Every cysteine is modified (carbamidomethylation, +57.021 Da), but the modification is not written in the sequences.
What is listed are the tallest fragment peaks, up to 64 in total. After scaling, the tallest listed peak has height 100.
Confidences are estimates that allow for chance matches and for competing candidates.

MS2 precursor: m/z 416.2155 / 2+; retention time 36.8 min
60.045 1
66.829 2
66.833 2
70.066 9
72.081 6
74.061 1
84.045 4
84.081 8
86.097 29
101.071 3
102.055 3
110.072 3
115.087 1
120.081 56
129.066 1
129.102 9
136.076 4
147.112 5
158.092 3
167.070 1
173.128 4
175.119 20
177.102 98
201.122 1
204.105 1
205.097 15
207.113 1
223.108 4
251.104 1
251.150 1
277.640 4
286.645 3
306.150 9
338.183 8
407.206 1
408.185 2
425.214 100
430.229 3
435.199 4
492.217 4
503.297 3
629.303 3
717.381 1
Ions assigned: 425.214 (b4) | 86.097 (immonium L/I) | 175.119 (y1) | 338.183 (b3) | 173.128 (a2) | 158.092 (y1-NH3) | 110.072 (immonium H) | 407.206 (y3) | 201.122 (b2) | 74.061 (immonium T) | 204.105 (b4-H2O^2) | 60.045 (a1)
Plausible peptides: {"SLHSMTR": "possible"}

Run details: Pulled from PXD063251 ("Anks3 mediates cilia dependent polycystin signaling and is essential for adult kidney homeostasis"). Species: Mus musculus. The digestion used trypsin. Spectra from Q Exactive Plus.